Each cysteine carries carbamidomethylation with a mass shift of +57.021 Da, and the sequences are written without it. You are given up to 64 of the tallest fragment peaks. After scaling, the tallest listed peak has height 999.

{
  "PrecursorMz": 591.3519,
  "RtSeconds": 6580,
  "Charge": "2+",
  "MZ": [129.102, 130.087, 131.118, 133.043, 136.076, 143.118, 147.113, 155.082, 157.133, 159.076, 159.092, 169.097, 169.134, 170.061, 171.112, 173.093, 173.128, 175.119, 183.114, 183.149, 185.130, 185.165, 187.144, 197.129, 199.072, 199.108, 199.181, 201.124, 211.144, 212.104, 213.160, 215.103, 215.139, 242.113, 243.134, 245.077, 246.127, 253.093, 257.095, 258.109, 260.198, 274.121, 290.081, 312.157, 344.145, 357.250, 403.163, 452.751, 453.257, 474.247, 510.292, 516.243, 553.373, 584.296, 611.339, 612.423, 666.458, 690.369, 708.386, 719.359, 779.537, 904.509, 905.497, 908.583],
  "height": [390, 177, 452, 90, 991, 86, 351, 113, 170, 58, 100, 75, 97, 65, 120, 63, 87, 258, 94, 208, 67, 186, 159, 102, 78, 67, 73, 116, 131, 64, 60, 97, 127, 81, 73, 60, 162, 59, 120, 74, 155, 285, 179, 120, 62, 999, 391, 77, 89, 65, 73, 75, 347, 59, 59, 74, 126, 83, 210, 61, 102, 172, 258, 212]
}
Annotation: y1 +K 147.113 | y2 +L 260.198 | y3 +P 357.250 | y5 +PV 553.373 | y6 +L 666.458 | y7 +L 779.537 | y8 +E 908.583 | b2 +LC 274.121 | b3 +E 403.163 | b4 +L 516.243 | y1-H2O 129.102 | y1-NH3 130.087 | b6-H2O 708.386 | b8-H2O 904.509 | a2 246.127 | imm C(cam) 133.043
Call: LCELLPVPLK, firm, 99%
Modifications: only the fixed ones
Molecular formula: C55H96N12O14S
Calculated mass: 1180.6890 Da
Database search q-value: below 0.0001
Source protein: Peptidase S16, lon-like protein (Rmet_0296, Q1LRP4)
Observed mass: 1180.689 Da
Residues the ladder does not order: L1-C2, P6-V7

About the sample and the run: organism=Cupriavidus metallidurans CH34. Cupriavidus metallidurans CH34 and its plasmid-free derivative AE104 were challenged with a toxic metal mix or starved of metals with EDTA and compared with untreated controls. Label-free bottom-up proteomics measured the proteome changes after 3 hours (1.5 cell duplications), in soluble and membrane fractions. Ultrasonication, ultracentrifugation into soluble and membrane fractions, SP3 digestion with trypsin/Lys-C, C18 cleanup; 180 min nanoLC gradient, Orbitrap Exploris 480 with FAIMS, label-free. Sample details: medium: Tris-buffered mineral salt medium with sodium gluconate. Protein digestion was performed with trypsin. The measurements used Orbitrap Exploris 480 as the mass spectrometer and HCD for fragmentation.